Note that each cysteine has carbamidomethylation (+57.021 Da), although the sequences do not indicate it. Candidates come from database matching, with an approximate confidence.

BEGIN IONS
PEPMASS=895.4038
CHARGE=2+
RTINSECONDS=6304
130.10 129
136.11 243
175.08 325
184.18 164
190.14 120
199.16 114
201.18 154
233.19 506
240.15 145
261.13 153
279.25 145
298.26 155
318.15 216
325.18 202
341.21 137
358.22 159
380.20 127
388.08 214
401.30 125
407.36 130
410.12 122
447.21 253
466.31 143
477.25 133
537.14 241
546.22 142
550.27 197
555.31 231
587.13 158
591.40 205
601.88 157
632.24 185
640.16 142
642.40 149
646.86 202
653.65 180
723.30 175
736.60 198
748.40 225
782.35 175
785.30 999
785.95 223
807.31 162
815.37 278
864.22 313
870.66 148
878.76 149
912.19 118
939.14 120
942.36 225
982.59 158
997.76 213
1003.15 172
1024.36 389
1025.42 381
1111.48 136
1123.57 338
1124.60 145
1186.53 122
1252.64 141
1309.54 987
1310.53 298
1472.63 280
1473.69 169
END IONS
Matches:
1. GYPYGEVCQWFIDR (99%)
Chemical formula: C83H112N20O23S
Precursor error: +0.0 ppm
Bond coverage: 9 of 13
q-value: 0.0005
Organism: Danio rerio
Observed mass: 1788.793 Da
Order taken from the database: G1-Y2, Q9-W10, F11-D13
Peak identities:
175.08 y1
550.27 y4
864.22 y6
1024.36 y7
1123.57 y8
1252.64 y9
1309.54 y10
1472.63 y11
785.30 y12++
318.15 b3
136.11 imm(Y)
1124.60 y8 M+1
1310.53 y10 M+1
1473.69 y11 M+1

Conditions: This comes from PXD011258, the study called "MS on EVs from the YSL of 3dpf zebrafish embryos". Material from Danio rerio was analysed. Experimental condition: material: extracellular vesicles. Proteins were subjected to digestion with trypsin. Spectra from LTQ Orbitrap, fragmentation method HCD. Fragment m/z values are accurate only to about 0.5.